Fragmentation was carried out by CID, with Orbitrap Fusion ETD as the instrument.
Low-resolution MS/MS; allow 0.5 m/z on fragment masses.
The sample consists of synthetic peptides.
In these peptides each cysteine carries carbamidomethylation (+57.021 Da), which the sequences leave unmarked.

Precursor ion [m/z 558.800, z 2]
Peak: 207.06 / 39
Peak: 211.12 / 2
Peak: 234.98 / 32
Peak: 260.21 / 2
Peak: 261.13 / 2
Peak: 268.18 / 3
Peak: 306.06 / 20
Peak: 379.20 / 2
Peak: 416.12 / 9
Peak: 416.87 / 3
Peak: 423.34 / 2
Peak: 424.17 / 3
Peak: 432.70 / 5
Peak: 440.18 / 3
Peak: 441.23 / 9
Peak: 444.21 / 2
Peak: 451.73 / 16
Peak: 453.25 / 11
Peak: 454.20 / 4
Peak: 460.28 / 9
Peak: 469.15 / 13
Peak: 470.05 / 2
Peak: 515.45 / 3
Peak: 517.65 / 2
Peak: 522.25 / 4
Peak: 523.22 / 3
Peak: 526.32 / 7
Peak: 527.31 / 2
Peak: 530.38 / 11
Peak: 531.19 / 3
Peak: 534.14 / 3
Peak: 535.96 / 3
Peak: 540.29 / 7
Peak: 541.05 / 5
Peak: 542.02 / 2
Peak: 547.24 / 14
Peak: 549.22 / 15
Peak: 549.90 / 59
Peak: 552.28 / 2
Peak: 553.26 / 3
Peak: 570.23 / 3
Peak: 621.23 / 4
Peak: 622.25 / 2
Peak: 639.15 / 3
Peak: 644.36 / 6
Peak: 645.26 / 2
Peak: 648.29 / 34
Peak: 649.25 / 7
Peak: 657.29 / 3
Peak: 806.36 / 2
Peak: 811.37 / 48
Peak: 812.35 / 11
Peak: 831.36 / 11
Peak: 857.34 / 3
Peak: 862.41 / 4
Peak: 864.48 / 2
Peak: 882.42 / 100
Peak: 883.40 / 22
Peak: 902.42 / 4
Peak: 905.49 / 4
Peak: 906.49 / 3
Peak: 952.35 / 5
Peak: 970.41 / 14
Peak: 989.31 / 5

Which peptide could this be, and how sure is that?
SFAYTSSLIK
ID confidence: confident, 99%

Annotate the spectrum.
a2 at 207.06; b2 at 234.98; y2 at 260.21; b3 at 306.06; a4 at 441.23; y4 at 460.28; b4 at 469.15; b4+i at 470.05; y5 at 547.24; precursor-H2O^2 at 549.90; b5 at 570.23; b6-H2O at 639.15; y6 at 648.29; y6+i at 649.25; b6 at 657.29; y7 at 811.37; y7+i at 812.35; b8 at 857.34; y8-H2O at 864.48; y8 at 882.42; y8+i at 883.40; b9-H2O at 952.35; b9 at 970.41